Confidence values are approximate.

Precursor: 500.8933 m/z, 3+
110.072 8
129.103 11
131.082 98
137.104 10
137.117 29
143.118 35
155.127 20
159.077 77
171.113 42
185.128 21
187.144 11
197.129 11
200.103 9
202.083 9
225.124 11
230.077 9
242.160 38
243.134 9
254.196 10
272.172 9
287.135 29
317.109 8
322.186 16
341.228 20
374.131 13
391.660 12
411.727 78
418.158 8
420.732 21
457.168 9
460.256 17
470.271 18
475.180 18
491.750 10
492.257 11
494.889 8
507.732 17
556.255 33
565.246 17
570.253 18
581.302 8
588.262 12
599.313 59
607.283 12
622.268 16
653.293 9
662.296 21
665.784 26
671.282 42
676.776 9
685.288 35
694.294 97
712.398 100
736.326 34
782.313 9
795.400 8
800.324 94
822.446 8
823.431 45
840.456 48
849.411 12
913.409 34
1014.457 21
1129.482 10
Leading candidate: IGSNDTIEDSM[Oxidation]HR[Label:13C(6)15N(4)] (99%)
PTMs: oxidation on M11 and a heavy SILAC label on R13; Chemical formula: C52[13C]6H95N15[15N]4O25S; Monoisotopic mass: 1499.6550 Da; Error: +2.1 ppm; Intensity explained: 46%; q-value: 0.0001; From protein: Serine/threonine-protein kinase polo (polo, P52304); Residues: 297-309; Protein's organism: Drosophila melanogaster; Precursor neutral mass: 1499.658 Da
Interpreted peaks: 185.128 is y1, 322.186 is y2, 556.255 is y4, 671.282 is y5, 800.324 is y6, 913.409 is y7, 1014.457 is y8, 507.732 is y8++, 1129.482 is y9, 565.246 is y9++, 622.268 is y10++, 665.784 is y11++, 694.294 is y12++, 171.113 is b2, 588.262 is b6, 492.257 is y4-CH4SO, 607.283 is y5-CH4SO, 736.326 is y6-CH4SO, 782.313 is y6-H2O, 391.660 is y6-H2O++, 849.411 is y7-CH4SO, 662.296 is y12-CH4SO++, 685.288 is y12-H2O++, 570.253 is b6-H2O, 143.118 is a2, 494.889 is prec-H2O+++, 317.109 is int. SND, 374.131 is int. GSND, 418.158 is int. SNDT, 110.072 is imm H

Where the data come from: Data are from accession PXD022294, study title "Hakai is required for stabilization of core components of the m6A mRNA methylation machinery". Source organism: Drosophila melanogaster. S2R+ cells depleted by dsRNA over 6 days, MG132 for 6 h before RIPA lysis; SILAC heavy/light lysates mixed 1:1, in-gel trypsin digestion, C18 StageTips; LC-MS/MS on Q Exactive Plus, MaxQuant quantification. The sample: strain: S2R+; material: cells; silac mix: Hakai knockdown (heavy) vs lacZ control knockdown (light), forward. Digestion of the proteins employed trypsin. Which instrument and fragmentation? Q Exactive Plus and HCD.